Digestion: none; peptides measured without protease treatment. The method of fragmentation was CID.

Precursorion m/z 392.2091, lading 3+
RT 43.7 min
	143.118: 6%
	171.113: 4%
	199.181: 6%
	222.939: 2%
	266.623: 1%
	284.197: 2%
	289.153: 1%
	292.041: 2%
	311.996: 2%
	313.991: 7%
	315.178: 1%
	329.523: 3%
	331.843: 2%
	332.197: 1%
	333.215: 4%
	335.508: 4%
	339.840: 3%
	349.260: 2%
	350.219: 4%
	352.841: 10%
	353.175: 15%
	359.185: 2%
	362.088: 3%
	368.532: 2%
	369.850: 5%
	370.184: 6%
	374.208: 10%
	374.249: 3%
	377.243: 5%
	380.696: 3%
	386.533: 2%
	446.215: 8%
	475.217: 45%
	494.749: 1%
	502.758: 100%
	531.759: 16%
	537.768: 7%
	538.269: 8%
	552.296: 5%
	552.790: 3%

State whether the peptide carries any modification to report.
No, none.

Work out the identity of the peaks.
mz,ion
380.696,y5^2+
446.215,y6^2+ +M
502.758,y7^2+ +L
335.508,y7^3+
368.532,y8^3+ +V
171.113,b2 +AV
284.197,b3 +L
552.296,b5 +MH
143.118,a2
386.533,parent-NH3^3+

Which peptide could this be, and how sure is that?
#1 AVLMHRERY [high, 95%]